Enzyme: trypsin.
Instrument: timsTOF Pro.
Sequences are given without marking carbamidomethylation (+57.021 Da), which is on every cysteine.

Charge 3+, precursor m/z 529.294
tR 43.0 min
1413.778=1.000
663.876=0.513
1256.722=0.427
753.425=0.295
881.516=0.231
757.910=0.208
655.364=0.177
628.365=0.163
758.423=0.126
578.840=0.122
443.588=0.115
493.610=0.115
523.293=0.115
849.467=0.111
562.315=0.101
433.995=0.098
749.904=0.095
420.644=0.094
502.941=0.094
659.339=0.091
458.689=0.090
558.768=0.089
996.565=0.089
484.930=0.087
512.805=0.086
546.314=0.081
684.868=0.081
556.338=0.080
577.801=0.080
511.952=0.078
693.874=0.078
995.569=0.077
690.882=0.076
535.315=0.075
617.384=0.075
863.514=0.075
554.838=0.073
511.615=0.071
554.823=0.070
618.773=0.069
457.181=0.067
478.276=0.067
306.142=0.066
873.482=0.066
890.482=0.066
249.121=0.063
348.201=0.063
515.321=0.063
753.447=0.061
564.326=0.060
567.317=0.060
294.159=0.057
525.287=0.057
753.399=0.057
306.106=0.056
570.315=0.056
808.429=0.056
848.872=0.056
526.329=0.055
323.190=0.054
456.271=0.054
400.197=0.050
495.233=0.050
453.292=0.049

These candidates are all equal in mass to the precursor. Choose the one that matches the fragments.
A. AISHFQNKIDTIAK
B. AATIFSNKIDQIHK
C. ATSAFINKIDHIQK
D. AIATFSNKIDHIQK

The answer is C. Ion types: b and y; matched: 3 for A, 4 for B, 8 for C and 4 for D.

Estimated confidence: near certain, 99%
Assigned peaks:
306.142: internal SAF
523.293: precursor-18(3+)
546.314: y9-17(2+)
554.823: y9(2+)
628.365: y10(2+)
655.364: y11-17(2+)
663.876: y11(2+)
753.425: y6
757.910: y13(2+)
863.514: y7-18
881.516: y7
995.569: y8
996.565: y8 13C
1413.778: y12